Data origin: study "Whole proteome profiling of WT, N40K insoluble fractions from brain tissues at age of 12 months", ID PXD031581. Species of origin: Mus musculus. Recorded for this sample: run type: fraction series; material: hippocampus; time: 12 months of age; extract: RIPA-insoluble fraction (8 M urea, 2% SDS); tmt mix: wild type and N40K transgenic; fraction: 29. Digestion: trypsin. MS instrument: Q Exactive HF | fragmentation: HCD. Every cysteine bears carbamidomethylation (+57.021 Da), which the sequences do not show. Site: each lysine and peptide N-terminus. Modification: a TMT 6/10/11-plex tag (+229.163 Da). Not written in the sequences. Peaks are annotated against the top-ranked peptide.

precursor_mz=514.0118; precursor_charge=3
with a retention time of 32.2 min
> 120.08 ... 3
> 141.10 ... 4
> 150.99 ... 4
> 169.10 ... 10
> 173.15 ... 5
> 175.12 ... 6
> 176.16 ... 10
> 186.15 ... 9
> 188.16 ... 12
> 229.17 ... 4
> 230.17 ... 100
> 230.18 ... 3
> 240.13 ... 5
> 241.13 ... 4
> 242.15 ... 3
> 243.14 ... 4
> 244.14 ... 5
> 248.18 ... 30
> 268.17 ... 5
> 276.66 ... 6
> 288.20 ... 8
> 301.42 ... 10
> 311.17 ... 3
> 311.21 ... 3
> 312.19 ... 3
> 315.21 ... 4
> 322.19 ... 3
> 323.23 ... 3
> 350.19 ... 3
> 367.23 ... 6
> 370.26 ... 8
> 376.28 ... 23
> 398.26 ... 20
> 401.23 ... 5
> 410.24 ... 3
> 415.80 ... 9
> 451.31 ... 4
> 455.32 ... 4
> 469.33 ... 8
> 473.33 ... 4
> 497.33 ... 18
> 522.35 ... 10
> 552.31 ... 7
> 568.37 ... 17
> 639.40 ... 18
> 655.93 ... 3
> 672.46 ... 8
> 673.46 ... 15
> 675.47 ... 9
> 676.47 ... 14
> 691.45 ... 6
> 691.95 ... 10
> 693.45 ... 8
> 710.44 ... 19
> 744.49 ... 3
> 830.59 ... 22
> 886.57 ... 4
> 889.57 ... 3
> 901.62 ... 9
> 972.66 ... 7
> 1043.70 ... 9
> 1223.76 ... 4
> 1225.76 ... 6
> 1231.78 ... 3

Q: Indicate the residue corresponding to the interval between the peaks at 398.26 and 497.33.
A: Difference 99.07, in line with valine (V) (residue mass 99.07).

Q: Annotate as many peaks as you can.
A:
230.17,cleaved tag
376.28,y1+
830.59,y3+
398.26,b2+
710.44,b6+
497.33,b3+
639.40,b5+
568.37,b4+
522.35,y6++
901.62,y4+
415.80,y3++
1043.70,y6+
370.26,a2+
469.33,a3+
972.66,y5+
240.13,int. AAP
451.31,y4++
311.17,int. AAAP
242.15,int. AVA

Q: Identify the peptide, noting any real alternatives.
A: PAVAAAPKK
Match confidence: 99%

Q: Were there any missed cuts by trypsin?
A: missed=1; after K8.

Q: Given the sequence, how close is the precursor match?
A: m/z (calc) = 514.0112; error = +1.2 ppm.

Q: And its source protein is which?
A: Alpha-crystallin B chain (Cryab, P23927), residues 167 to 175.

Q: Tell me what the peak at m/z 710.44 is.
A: Ion b6+ is the peak at m/z 710.44: the first 6 residues (PAVAAA), charge 1+.